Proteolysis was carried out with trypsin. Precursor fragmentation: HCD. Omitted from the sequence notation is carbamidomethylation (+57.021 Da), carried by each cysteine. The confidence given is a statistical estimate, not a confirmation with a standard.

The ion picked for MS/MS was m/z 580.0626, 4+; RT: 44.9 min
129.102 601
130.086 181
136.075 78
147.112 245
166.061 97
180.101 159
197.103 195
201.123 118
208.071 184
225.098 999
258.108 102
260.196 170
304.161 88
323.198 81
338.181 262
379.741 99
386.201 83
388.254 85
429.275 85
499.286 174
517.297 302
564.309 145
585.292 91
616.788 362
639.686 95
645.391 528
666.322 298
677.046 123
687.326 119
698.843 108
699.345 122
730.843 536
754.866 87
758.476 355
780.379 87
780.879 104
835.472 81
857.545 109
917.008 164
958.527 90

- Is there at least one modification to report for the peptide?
  Yes. Modification list: oxidation on M4.

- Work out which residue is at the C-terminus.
  It is lysine (K).

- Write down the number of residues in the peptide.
  The peptide is 19 residues long.

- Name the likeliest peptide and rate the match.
  1. SHLM[Oxidation]YAVREEVEVLKEQIK [99%]

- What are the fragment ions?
  y1 147.11
y2 260.20
y3 388.25
y4 517.30
y5 645.39
y5++ 323.20
y6 758.48
y6++ 379.74
y7 857.55
y7++ 429.28
y14++ 835.47
y15++ 917.01
b2 225.10
b3 338.18
b10++ 616.79
b11++ 666.32
b12++ 730.84
b13++ 780.38
y1-H2O 129.10
y1-NH3 130.09
y4-H2O 499.29
a2 197.10
internal EQ 258.11
internal KEQ 386.20
imm(Y) 136.08
b13++ iso1 780.88